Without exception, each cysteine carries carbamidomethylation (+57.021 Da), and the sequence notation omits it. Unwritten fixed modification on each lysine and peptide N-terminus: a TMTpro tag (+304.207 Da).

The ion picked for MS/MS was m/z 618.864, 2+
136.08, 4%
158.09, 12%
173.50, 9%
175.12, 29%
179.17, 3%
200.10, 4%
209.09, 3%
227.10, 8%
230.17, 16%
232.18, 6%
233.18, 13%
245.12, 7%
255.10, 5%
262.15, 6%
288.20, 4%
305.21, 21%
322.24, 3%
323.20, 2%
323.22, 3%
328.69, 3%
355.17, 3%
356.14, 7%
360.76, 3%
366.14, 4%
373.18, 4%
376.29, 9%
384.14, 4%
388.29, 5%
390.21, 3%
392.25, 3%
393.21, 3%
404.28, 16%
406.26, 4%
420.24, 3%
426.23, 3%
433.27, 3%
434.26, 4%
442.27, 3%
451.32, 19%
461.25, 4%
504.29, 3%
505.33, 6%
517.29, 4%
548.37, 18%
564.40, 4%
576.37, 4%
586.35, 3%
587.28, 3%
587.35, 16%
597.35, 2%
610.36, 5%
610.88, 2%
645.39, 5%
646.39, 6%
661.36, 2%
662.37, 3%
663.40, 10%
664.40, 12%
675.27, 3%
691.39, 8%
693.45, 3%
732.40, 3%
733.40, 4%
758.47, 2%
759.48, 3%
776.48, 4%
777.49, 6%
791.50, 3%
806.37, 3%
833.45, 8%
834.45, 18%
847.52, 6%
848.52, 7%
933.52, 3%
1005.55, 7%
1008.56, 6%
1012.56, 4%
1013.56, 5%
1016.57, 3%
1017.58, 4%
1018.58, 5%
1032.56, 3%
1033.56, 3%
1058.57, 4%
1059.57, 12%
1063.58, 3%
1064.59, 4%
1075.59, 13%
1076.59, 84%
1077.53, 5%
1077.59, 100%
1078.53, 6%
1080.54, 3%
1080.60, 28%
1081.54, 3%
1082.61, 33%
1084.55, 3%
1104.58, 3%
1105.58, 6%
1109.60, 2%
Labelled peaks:
175.12  y1 +R
262.15  y2 +S
390.21  y3 +Q
461.25  y4 +A
661.36  y6 +SL
732.40  y7 +A
833.45  y8 +T
404.28  b1 +V
505.33  b2 +T
576.37  b3 +A
663.40  b4 +S
776.48  b5 +L
847.52  b6 +A
158.09  y1-17
245.12  y2-17
373.18  y3-17
645.39  b4-18
758.47  b5-18
376.29  a1
548.37  a3
305.21  intact tag
Leading candidate: VTASLAQSR [almost certain, 99%]
Modifications: only the fixed ones
Elemental formula: C46[13C]7H94N14[15N]2O17
Explained intensity: 22%
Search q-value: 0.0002
Measured neutral mass: 1235.713 Da

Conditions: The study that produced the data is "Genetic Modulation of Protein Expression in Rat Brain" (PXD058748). Sample species: Rattus norvegicus. Experimental condition: material: whole brain. The protein sample was treated with trypsin for digestion. Acquisition details: instrument Orbitrap Fusion, fragmentation HCD.